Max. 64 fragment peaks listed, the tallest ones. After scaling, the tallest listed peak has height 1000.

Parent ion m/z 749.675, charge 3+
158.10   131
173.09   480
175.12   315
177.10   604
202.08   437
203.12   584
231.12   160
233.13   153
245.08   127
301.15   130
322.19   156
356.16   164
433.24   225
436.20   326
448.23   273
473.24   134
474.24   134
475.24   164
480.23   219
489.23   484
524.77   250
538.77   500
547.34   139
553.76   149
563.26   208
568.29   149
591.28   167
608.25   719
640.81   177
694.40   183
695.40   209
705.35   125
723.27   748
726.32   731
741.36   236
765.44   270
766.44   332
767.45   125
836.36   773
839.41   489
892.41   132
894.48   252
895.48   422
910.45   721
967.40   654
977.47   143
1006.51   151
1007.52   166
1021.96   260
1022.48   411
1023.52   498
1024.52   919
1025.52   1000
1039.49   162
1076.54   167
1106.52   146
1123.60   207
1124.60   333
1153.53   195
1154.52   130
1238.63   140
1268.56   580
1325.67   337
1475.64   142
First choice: GFPYGHLHASNVMLDGDTC[Carbamidomethyl]R, 0.90
Mods: carbamidomethylation on C19 | Explained intensity: 26% | Bonds covered: 9 of 19 | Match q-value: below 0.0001 | Protein: PX domain-containing protein kinase-like protein (PXK, Q7Z7A4) | Position in protein: 283-302 | Species: Homo sapiens | Precursor neutral mass: 2246.003 Da
Marked peaks: [(175.12, "y1+"), (177.10, "a2+"), (301.15, "int SNV"), (322.19, "int LHA"), (436.20, "y3+"), (568.29, "int PYGHL"), (591.28, "b11++"), (608.25, "y5+"), (640.81, "b12++"), (723.27, "y6+"), (836.36, "y7+"), (967.40, "y8+"), (1021.96, "y18++"), (1475.64, "y13+")]

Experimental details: The specimen is from Homo sapiens. Conditions of this sample: time: 7 h; method: label-free. Digestion of the proteins employed trypsin. Method used for fragmentation: HCD.